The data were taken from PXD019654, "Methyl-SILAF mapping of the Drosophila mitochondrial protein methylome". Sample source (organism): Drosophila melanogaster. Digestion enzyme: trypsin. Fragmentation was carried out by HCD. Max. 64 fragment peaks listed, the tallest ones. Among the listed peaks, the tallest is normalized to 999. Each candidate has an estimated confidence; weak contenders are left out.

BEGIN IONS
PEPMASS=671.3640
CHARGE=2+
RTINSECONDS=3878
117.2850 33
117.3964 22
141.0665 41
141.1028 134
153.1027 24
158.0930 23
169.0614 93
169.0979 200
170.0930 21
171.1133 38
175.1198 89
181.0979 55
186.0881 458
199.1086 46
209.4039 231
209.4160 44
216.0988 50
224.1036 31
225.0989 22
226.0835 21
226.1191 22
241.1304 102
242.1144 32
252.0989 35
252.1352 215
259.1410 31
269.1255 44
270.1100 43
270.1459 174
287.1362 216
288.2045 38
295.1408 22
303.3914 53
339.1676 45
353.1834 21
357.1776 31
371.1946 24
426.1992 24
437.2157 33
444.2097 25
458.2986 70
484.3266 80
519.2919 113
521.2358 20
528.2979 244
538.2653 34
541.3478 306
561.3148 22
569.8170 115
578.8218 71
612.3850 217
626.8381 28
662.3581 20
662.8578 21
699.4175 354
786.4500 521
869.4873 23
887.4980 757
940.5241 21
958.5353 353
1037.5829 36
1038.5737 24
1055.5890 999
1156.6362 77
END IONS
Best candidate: ANTPATSSAGPVLR, probability 99%
Mods: none
Formula: C56H96N18O20
Theoretical neutral mass: 1340.7048 Da
Share of listed intensity explained: 87%
Cleavages seen: 11 of 13
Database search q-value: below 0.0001
Protein: Cyclope, isoform A (cype, Q9VMS1)
Organism: Drosophila melanogaster
Order not fixed by the main ion series: A1-N2, P11-V12
Marked peaks:
ion	m/z
int. PA-CO	141.1028
a2	158.0930
b2-NH3	169.0614
int. PA	169.0979
int. TP-CO	171.1133
y1	175.1198
int. TP-H2O	181.0979
b2	186.0881
int. TP	199.1086
int. NT	216.0988
int. AGP	226.1191
int. TPA-H2O	252.1352
a3	259.1410
b3-H2O	269.1255
b3-NH3	270.1100
int. TPA	270.1459
b3	287.1362
y2	288.2045
int. PATS	357.1776
int. TPAT	371.1946
b5-H2O	437.2157
int. PATSS	444.2097
y4	484.3266
y11-H2O²⁺	519.2919
y11²⁺	528.2979
b6-H2O	538.2653
y5	541.3478
y12-H2O²⁺	569.8170
y12²⁺	578.8218
y6	612.3850
y13-H2O²⁺	626.8381
parent-H2O²⁺	662.3581
parent-H2O²⁺ 13C	662.8578
y7	699.4175
y8	786.4500
y9-H2O	869.4873
y9	887.4980
y10-H2O	940.5241
y10	958.5353
y11-H2O	1037.5829
y11	1055.5890
y12	1156.6362